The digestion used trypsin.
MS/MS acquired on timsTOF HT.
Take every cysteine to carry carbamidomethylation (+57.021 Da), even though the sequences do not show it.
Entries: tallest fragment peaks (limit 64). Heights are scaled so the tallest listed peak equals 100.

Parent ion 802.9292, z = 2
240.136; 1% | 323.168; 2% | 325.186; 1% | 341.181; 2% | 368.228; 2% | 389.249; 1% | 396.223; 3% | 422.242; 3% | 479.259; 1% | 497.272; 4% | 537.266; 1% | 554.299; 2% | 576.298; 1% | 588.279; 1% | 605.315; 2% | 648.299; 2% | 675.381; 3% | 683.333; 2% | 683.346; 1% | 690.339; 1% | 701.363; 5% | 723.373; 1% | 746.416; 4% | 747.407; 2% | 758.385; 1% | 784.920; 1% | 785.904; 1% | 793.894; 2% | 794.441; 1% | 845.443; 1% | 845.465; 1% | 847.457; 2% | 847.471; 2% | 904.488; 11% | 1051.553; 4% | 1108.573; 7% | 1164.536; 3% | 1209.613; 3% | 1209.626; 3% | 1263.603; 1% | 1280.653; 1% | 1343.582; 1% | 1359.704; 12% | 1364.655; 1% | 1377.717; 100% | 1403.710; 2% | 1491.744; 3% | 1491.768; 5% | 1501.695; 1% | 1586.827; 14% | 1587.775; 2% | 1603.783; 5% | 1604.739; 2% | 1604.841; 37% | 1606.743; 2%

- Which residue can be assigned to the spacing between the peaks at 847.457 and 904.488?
  The separation is 57.031, consistent with glycine (G) at residue mass 57.021.

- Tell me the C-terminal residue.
  R (arginine).

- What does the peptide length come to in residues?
  Number of residues: 16.

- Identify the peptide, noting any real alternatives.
  LNPATGFGTATNATLR
Confidence: near certain

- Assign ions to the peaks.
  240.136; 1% [unknown] | 323.168; 2% [unknown] | 325.186; 1% [b3] | 341.181; 2% [unknown] | 368.228; 2% [a4] | 389.249; 1% [y3] | 396.223; 3% [b4] | 422.242; 3% [unknown] | 479.259; 1% [b5-H2O] | 497.272; 4% [b5] | 537.266; 1% [b6-NH3] | 554.299; 2% [b6] | 576.298; 1% [unknown] | 588.279; 1% [unknown] | 605.315; 2% [y12 2+] | 648.299; 2% [unknown] | 675.381; 3% [y6] | 683.333; 2% [unknown] | 683.346; 1% [b7-H2O] | 690.339; 1% [unknown] | 701.363; 5% [b7] | 723.373; 1% [unknown] | 746.416; 4% [y7] | 747.407; 2% [unknown] | 758.385; 1% [b8] | 784.920; 1% [unknown] | 785.904; 1% [unknown] | 793.894; 2% [unknown] | 794.441; 1% [unknown] | 845.443; 1% [unknown] | 845.465; 1% [unknown] | 847.457; 2% [y8] | 847.471; 2% [unknown] | 904.488; 11% [y9] | 1051.553; 4% [y10] | 1108.573; 7% [y11] | 1164.536; 3% [unknown] | 1209.613; 3% [unknown] | 1209.626; 3% [y12] | 1263.603; 1% [unknown] | 1280.653; 1% [y13] | 1343.582; 1% [unknown] | 1359.704; 12% [y14-H2O] | 1364.655; 1% [unknown] | 1377.717; 100% [y14] | 1403.710; 2% [unknown] | 1491.744; 3% [y15] | 1491.768; 5% [unknown] | 1501.695; 1% [unknown] | 1586.827; 14% [unknown] | 1587.775; 2% [unknown] | 1603.783; 5% [unknown] | 1604.739; 2% [unknown] | 1604.841; 37% [prec] | 1606.743; 2% [unknown]

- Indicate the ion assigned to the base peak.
  For m/z 1377.717, the assignment is y14: the last 14 residues (PATGFGTATNATLR), charge 1+.

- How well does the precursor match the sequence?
  Calc. m/z 802.9232, error +7.5 ppm.

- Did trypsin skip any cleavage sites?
  It has none.